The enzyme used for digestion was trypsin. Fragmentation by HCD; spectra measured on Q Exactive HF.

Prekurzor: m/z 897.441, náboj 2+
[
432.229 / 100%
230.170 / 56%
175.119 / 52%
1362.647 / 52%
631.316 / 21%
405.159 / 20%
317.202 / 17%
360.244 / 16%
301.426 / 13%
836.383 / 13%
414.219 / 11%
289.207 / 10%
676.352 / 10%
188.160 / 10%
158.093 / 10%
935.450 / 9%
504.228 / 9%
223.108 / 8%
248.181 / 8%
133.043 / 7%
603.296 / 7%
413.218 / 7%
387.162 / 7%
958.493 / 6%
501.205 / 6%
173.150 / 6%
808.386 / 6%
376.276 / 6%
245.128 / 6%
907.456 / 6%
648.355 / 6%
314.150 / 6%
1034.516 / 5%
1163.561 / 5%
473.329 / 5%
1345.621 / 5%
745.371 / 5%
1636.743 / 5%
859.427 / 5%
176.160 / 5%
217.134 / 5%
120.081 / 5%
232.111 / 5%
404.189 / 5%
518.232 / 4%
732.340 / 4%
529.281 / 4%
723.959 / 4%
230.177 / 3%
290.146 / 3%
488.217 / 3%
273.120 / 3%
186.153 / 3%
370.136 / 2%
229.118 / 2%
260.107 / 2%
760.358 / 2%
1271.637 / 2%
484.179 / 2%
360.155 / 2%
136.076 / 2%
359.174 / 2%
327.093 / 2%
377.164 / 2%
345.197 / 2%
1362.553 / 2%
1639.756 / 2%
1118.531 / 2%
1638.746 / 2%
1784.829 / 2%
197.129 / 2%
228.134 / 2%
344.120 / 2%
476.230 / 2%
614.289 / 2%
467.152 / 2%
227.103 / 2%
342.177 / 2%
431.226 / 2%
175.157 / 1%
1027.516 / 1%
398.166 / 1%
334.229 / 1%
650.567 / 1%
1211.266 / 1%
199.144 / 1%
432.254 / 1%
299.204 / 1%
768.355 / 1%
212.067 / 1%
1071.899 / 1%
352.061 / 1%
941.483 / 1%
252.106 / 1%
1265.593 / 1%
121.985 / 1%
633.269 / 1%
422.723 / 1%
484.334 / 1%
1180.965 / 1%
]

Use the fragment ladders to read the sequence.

Given a precursor m/z of 897.441 and a charge of 2+, the neutral mass equals 1792.867 Da.

Take water plus a proton (19.018) as the start and read the y series from the C-terminus:
y1 175.119: +156.101 = R
y2 290.146: +115.027 = D
y3 404.189: +114.043 = N
y4 518.232: +114.043 = N
y5 631.316: +113.084 = L/I
y6 760.358: +129.042 = E
y7 859.427: +99.069 = V
y8 958.493: +99.066 = V
y9 1118.531: +160.038 = C(+57.02)
y10 1265.593: +147.062 = F
y11 1362.647: +97.054 = P
From the last y ion to the intact peptide (MH+): 431.23 = a mass that would fit A + M, or D + S, after taking off the terminal +229.16

b series, reading in from the N-terminus, initial value a proton (1.007):
b1 317.202: +316.195 = S with the terminal +229.16
b2 432.229: +115.027 = D
b3 529.281: +97.052 = P
b4 676.352: +147.071 = F
b5 836.383: +160.031 = C(+57.02)
b6 935.450: +99.067 = V
b7 1034.516: +99.066 = V
b8 1163.561: +129.045 = E

The match is [TMT6plex]-SDPFC[Carbamidomethyl]VVELNNDR (calculated mass 1792.862 Da). Caveat: nothing in these steps tells L from I.

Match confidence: near certain, 99%
Assignments:
120.081,F immonium
133.043,C(cam) immonium
158.093,y1-NH3
175.119,y1
199.144,int(VV)
217.134,int(PF-CO)
228.134,int(LN)
229.118,int(VE)
230.170,intact tag
232.111,int(C[Carbamidomethyl]V-CO)
245.128,int(PF)
260.107,int(C[Carbamidomethyl]V)
273.120,y2-NH3
289.207,a1
290.146,y2
317.202,b1
342.177,int(LNN)
344.120,int(NND)
359.174,int(C[Carbamidomethyl]VV)
360.155,int(DPF)
387.162,y3-NH3
404.189,y3
405.159,int(PFC[Carbamidomethyl])
414.219,b2-H2O
432.229,b2
488.217,int(C[Carbamidomethyl]VVE)
501.205,y4-NH3
504.228,int(PFC[Carbamidomethyl]V)
518.232,y4
529.281,b3
603.296,int(PFC[Carbamidomethyl]VV)
614.289,y5-NH3
631.316,y5
648.355,a4
676.352,b4
732.340,int(PFC[Carbamidomethyl]VVE)
760.358,y6
808.386,a5
836.383,b5
859.427,y7
907.456,a6
935.450,b6
958.493,y8
1034.516,b7
1118.531,y9
1163.561,b8
1265.593,y10
1345.621,y11-NH3
1362.647,y11